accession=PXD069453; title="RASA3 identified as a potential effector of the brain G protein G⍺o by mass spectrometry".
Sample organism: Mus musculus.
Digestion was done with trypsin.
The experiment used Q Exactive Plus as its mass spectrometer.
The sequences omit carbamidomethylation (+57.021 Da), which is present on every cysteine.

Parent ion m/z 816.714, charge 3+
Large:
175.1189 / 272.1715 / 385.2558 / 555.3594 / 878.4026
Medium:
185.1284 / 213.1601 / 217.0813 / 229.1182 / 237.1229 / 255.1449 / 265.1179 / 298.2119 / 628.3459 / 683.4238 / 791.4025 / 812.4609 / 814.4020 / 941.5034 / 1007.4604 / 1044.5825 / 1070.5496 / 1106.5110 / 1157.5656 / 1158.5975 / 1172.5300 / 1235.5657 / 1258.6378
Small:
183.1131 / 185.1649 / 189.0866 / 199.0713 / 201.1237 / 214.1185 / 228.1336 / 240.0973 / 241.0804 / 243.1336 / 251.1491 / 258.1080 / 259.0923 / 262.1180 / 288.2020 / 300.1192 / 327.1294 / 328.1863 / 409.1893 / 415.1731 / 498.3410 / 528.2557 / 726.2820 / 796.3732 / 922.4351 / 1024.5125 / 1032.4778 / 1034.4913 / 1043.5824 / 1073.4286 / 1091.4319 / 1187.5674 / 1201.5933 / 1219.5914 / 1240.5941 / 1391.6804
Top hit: TYTM[+15.9949]GTGFDTVTSEEEQGIIPR
Posterior probability: 99%
Monoisotopic mass: 2447.1162 Da; Bonds covered: 13 of 21; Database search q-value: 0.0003; Protein: Kinesin-like protein KIF21B (Kif21b, Q9QXL1)
Annotated peaks:
mz,ion
175.12,y1
183.11,TV-H2O internal
189.09,TS internal
199.07,DT-H2O internal
201.12,TV internal
217.08,DT internal
237.12,a2
240.10,EQ-H2O internal
241.08,EE-H2O internal
255.14,y2-NH3
258.11,EQ internal
259.09,EE internal
265.12,b2
272.17,y2
385.26,y3
498.34,y4
555.36,y5
683.42,y6
812.46,y7
941.50,y8
1070.55,y9
1073.43,b10-H2O
1091.43,b10
1157.57,y10
1258.64,y11